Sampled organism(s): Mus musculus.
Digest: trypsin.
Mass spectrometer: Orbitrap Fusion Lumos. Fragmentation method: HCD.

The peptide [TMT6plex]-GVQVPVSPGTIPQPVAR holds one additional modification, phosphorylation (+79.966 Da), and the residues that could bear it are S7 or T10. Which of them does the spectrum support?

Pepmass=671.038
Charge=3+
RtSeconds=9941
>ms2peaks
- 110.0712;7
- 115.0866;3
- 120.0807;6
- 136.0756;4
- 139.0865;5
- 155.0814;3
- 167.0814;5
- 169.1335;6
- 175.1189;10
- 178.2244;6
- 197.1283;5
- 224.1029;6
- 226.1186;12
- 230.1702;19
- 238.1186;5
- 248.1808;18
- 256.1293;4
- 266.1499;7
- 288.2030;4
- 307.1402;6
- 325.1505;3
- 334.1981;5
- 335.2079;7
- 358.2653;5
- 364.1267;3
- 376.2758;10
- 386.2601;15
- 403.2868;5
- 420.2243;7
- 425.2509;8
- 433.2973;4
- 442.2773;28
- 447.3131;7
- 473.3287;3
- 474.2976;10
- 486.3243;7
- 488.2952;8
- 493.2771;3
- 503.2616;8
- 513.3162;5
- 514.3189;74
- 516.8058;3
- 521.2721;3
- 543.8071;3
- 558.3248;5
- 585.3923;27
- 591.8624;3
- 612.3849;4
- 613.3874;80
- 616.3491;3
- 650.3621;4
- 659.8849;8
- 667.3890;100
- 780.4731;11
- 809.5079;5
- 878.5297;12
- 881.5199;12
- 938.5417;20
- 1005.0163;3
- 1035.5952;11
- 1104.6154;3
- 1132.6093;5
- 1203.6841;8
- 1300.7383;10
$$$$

ion(s): y8 at 881.5199, y9 at 938.5417 and y10 at 1035.5952 | fits: S7 | does not fit: T10. The modification is placed on S7, which gives [TMT6plex]-GVQVPVS[Phospho]PGTIPQPVAR.

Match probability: 99%
Peaks accounted for:
667.39  y6
613.39  b4
514.32  b3
442.28  y4
585.39  a4
938.54  y9
230.17  cleaved tag
386.26  b2
881.52  y8
878.53  b7-H3PO4
226.12  internal PQ
780.47  y7
1035.60  y10
175.12  y1
1300.74  y13-H3PO4
425.25  y4-NH3
1203.68  y12-H3PO4
486.32  a3
169.13  internal VP-CO
358.27  a2
334.20  y6 2+
238.12  internal PGT-H2O
809.51  b6
197.13  internal VP
650.36  y6-NH3
256.13  internal PGT
364.13  internal PVS[Phospho]
155.08  internal PG
493.28  internal PQPVA
1104.62  y11-H3PO4